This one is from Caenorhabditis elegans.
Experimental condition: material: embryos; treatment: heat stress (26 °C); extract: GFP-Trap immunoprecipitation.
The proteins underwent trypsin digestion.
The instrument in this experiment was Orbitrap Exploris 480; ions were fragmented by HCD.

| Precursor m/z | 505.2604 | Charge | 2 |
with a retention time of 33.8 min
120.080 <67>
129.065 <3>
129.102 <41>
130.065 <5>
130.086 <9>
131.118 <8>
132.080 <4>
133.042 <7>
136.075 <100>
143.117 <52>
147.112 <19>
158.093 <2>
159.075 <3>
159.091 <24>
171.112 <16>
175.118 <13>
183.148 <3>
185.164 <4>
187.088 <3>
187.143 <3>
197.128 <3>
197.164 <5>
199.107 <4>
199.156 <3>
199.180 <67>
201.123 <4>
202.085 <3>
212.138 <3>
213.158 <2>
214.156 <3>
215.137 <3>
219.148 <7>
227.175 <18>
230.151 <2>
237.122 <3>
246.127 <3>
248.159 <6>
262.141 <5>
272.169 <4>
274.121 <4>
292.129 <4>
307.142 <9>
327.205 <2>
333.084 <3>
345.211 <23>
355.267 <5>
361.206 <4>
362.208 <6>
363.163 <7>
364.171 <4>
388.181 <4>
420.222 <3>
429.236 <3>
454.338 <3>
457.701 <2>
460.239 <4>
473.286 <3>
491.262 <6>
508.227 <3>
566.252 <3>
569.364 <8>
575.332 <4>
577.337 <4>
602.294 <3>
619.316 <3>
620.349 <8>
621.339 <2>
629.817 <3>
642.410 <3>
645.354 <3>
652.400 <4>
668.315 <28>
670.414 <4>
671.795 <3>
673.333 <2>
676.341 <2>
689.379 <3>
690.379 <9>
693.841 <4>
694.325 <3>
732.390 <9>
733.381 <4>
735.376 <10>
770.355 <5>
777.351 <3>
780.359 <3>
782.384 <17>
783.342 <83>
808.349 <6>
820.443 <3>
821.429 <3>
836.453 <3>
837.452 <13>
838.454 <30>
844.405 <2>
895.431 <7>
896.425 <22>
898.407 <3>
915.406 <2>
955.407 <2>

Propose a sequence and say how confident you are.
LLN[Deamidated]GC[Carbamidomethyl]LYR (95%)

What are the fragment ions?
* 133.04 = immonium C(cam)
* 136.08 = immonium Y
* 158.09 = y1-NH3
* 175.12 = y1
* 199.18 = a2
* 227.18 = b2
* 333.08 = internal N[Deamidated]GC[Carbamidomethyl]
* 668.32 = y5
* 783.34 = y6
* 896.43 = y7

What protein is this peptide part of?
CAP-G condensin subunit (capg-2, Q20818), residues 178 to 185.

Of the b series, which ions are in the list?
b2.

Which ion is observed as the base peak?
The peak at m/z 136.075 is assigned to immonium Y, which represents the immonium ion of tyrosine.

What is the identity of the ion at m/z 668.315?
m/z 668.315 is identified as y5, representing the last 5 residues (GCLYR), charge 1+.